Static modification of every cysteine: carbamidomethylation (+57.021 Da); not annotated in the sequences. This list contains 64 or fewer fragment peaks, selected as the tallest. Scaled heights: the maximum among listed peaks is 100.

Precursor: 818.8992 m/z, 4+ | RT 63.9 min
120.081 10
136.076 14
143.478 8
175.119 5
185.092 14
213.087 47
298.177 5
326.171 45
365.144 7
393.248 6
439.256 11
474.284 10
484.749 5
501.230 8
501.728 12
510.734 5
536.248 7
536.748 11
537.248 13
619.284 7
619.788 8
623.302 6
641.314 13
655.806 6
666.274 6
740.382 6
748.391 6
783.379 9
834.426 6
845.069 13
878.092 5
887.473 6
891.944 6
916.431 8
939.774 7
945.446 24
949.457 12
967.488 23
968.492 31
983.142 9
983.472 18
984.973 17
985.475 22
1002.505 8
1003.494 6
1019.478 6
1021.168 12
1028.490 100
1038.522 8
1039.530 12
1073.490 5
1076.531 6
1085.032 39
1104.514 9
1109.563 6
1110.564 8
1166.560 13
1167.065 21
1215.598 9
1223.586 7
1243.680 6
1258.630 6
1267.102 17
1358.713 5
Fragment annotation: y1 +R (175.119), y3 +WL (474.284), y7 (887.473), y8 +D (1002.505), y10 +LK (1243.680), y11 +D (1358.713), y12++ +H (748.391), y14++ +TA (834.426), y15++ +D (891.944), y16++ +D (949.457), y17++ +A (984.973), y18++ +S (1028.490), y19++ +I (1085.032), y20++ +Y (1166.560), y21++ +N (1223.586), y22++ +S (1267.102), y22+++ (845.069), y23+++ +V (878.092), y24+++ +D (916.431), y25+++ +S (945.446), y26+++ +L (983.142), b2 +[+26.0157]-AD (213.087), b3 +L (326.171), b4 +L (439.256), b6 +SD (641.314), b7 +V (740.382), b10 +SNY (1104.514), y8-NH3 (985.475), y18-H2O++ (1019.478), b6-H2O (623.302), a2 (185.092), a3 (298.177), a10 (1076.531), int. SNY (365.144), Imm-Y (136.076), y26+++ isotope (983.472), y20++ isotope (1167.065)
ID: [+26.0157]-ADLLSDVSNYISADDTAHDLKDANIDWLR (85%)
Monoisotopic mass: 3271.5633 Da
Precursor error: +1.3 ppm
Backbone bonds with an ion: 21 of 28
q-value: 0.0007
Source protein: Condensin complex subunit dpy-26 (dpy-26, G5EGE9)
Protein positions: 235-263
Measured neutral mass: 3271.568 Da
Stretches of unproven order: A1-D2, T16-A17, L20-K21, A23-D26, W27-L28

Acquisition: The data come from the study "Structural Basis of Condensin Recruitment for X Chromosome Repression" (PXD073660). The sample is from Caenorhabditis elegans. The sample: treatment: BS3 cross-linking; dose: 0.5 mM BS3; extract: in-gel trypsin digest of cross-linked bands. Cleaved with trypsin. The mass spectrometer used for acquisition was Orbitrap Ascend.